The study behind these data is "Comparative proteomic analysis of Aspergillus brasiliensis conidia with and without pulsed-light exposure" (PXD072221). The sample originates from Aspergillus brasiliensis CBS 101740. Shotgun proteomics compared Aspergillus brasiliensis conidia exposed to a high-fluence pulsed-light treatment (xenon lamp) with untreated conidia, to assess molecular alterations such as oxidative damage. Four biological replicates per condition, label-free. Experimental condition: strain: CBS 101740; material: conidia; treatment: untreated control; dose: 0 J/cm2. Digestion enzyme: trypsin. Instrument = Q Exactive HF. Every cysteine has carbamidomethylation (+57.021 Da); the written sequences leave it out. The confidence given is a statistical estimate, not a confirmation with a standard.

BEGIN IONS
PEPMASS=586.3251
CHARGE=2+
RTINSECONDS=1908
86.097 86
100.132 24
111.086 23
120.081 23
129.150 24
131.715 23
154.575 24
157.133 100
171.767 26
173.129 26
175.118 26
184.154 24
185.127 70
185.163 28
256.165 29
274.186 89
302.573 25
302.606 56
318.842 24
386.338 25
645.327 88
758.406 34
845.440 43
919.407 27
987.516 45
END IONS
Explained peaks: 86.097 imm. L/I; 157.133 a2; 175.118 y1; 185.127 b2; 256.165 b3; 274.186 y2; 645.327 y6; 758.406 y7; 845.440 y8; 987.516 y10
Candidates:
1. AIAASIGAQDVR [0.99]
Modifications: none
Chemical formula: C49H86N16O17
Theoretical neutral mass: 1170.6357 Da
Error: -0.0 ppm
Intensity explained: 60%
Cleavages seen: 7 of 11
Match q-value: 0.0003
Protein: Phosphoribosylformylglycinamidine synthase (ASPBRDRAFT_118215, A0A1L9UVU0)
Taxon: Aspergillus brasiliensis
Precursor neutral mass: 1170.636 Da
Order taken from the database: A1-I2, G7-D10